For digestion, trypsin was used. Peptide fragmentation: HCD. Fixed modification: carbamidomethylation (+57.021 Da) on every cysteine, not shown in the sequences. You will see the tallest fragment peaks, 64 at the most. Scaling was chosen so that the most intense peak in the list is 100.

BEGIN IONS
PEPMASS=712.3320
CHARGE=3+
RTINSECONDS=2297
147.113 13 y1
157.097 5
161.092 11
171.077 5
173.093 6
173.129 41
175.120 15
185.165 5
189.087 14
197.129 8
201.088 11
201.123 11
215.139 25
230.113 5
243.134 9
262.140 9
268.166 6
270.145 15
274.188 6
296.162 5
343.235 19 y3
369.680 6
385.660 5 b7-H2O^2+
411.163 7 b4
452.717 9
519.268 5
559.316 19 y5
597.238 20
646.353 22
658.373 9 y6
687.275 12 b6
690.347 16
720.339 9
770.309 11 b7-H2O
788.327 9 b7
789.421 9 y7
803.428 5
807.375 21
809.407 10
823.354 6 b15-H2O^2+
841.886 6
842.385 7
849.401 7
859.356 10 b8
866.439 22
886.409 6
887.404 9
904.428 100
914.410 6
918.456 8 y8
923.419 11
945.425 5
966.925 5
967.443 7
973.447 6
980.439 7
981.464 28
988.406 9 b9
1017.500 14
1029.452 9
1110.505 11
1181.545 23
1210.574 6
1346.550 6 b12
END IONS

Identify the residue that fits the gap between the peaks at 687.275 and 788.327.
Peak-to-peak difference 101.052; matches threonine (T), residue mass 101.048.

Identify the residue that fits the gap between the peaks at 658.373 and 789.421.
Observed difference: 131.048. Matching residue: methionine (M). Residue mass: 131.040.

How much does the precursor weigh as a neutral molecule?
The neutral mass is 2133.974 Da, from (m/z − 1.00728) × 3.

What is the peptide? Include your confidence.
  HGTDFETAETQEMVSEPVK (90%)

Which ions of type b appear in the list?
b4, b6, b7, b8, b9 and b12.

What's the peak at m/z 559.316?
m/z 559.316 = y5; the last 5 residues (SEPVK), charge 1+.

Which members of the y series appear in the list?
y1, y3, y5, y6, y7 and y8.

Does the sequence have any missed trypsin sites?
No missed cleavages.